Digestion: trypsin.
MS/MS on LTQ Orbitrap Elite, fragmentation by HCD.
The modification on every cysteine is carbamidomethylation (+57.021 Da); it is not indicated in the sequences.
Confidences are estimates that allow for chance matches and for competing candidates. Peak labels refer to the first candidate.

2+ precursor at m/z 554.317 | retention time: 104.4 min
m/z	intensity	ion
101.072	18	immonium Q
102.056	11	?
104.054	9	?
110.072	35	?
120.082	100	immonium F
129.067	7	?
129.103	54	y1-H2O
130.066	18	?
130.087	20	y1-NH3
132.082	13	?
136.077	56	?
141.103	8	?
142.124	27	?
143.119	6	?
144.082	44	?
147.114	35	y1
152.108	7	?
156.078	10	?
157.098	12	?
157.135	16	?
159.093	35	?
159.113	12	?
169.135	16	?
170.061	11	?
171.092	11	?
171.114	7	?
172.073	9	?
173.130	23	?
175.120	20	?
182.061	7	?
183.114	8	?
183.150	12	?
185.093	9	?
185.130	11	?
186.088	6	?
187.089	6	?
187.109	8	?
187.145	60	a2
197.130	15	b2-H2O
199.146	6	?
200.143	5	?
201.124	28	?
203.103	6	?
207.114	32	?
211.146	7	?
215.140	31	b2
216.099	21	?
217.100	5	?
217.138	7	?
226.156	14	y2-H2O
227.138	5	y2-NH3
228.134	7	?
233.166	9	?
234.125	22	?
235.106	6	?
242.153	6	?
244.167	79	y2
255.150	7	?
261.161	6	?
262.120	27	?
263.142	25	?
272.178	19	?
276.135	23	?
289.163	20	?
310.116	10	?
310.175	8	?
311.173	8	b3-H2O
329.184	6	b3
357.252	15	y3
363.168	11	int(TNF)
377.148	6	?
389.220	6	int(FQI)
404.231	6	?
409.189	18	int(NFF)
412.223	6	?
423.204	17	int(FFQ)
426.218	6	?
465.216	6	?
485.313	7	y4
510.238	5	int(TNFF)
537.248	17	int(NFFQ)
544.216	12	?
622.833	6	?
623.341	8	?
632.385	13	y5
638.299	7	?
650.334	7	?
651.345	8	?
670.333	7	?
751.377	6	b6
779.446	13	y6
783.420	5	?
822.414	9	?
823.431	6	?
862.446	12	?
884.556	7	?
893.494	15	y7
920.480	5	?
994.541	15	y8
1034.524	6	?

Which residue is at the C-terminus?
K, lysine.

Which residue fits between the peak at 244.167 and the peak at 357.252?
Gap of 113.085 observed, consistent with residue mass 113.084 for leucine or isoleucine (L/I).

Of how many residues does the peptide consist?
Length: 9 residues.

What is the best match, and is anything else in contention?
{"ITNFFQIPK": "99%"}

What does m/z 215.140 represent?
The peak at m/z 215.140 is b2: the first 2 residues (IT), charge 1+.

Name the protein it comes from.
Oxysterol-binding protein-like protein OBPalpha (OBPALPHA, Q9UW21), residues 77 to 85.

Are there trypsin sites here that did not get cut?
Missed cleavages: none.

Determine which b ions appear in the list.
b2, b3 and b6.